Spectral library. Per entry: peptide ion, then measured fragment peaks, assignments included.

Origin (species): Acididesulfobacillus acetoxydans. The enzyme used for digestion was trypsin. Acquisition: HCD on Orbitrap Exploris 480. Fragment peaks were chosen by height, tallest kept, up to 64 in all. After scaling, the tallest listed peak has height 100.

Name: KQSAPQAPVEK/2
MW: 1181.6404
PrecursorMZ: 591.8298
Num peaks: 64
101.0718 10 Q immonium
101.1078 9 a1
129.1029 95 y1-H2O
130.0872 7 y1-NH3
136.0766 30
143.0822 4
147.1138 22 y1
175.1201 11
193.0981 75
205.0976 5
216.0984 6 QS internal
221.0929 21
222.1242 10
226.1201 5 PQ internal
239.1510 18 b2-H2O
240.1353 24 b2-NH3
257.1622 11 b2
258.1451 14 y2-H2O
276.1579 17 y2
287.1369 6 QSA internal
290.1168 6
297.1575 9 APQ internal
304.1638 7
308.1259 5
326.1741 9 PVE internal
327.1662 5 b3-NH3
344.1924 6 b3
356.1960 6 b7^2
384.7198 7 y7^2
398.2106 6 b4-NH3
404.7228 7 b8^2
415.2318 15 b4
418.2118 10
454.2679 6 y4-H2O
455.2288 5
464.2043 9
472.2791 65 y4
473.2078 5
493.2799 6 PQAPV internal
518.7756 11 b10^2
543.3183 20 y5
546.2693 20
574.3119 9
582.8295 15 precursor-H2O^2
583.3245 27 precursor-NH3^2
622.3239 10 PQAPVE internal
640.3435 7 b6
661.2916 30
711.3839 32 b7
758.3047 7
768.4283 91 y7
775.3362 50
839.4693 21 y8
876.3867 35
907.5056 13 b9
908.4962 6 y9-H2O
926.4993 100 y9
927.5245 25
945.3996 6
946.3903 6
963.4186 69
1036.5540 17 b10
1037.5365 23 y10-NH3
1054.5571 32 y10
Certainty: 99%